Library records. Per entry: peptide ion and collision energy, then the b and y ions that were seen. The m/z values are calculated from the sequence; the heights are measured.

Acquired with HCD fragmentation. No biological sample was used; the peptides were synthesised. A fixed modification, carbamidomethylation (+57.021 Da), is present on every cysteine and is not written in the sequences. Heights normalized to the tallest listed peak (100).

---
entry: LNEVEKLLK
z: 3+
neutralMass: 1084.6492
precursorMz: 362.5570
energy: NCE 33
mz_values: [147.113, 187.144, 228.134, 251.192, 260.197, 315.713, 365.247, 373.281, 429.768, 486.790, 501.376, 630.419, 713.383, 729.487, 858.529]
intensity_values: [100, 24, 10, 2, 56, 1, 8, 40, 3, 4, 27, 47, 7, 40, 8]
label: ["y1", "y3++", "b2", "y4++", "y2", "y5++", "y6++", "y3", "y7++", "y8++", "y4", "y5", "b6", "y6", "y7"]

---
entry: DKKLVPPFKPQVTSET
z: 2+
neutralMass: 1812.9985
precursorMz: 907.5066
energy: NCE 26
mz_values: [244.129, 372.224, 437.188, 485.308, 536.256, 584.377, 615.822, 681.429, 689.416, 739.940, 761.368, 783.456, 785.946, 847.977, 849.993, 889.463, 925.551, 1053.646, 1133.584, 1230.636, 1329.705, 1442.789]
intensity_values: [5, 9, 1, 15, 1, 100, 1, 4, 6, 8, 9, 5, 6, 24, 9, 4, 2, 3, 3, 81, 5, 2]
label: ["b2", "b3", "y4", "b4", "y5", "b5", "y11++", "b6", "b12++", "b13++", "y7", "b14++", "y14++", "b15++", "y15++", "y8", "b8", "b9", "y10", "y11", "y12", "y13"]

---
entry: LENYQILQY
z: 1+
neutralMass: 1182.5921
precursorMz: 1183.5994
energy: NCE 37
mz_values: [182.081, 243.134, 310.140, 357.177, 520.240, 648.299, 761.383]
intensity_values: [4, 89, 5, 100, 38, 12, 2]
label: ["y1", "b2", "y2", "b3", "b4", "b5", "b6"]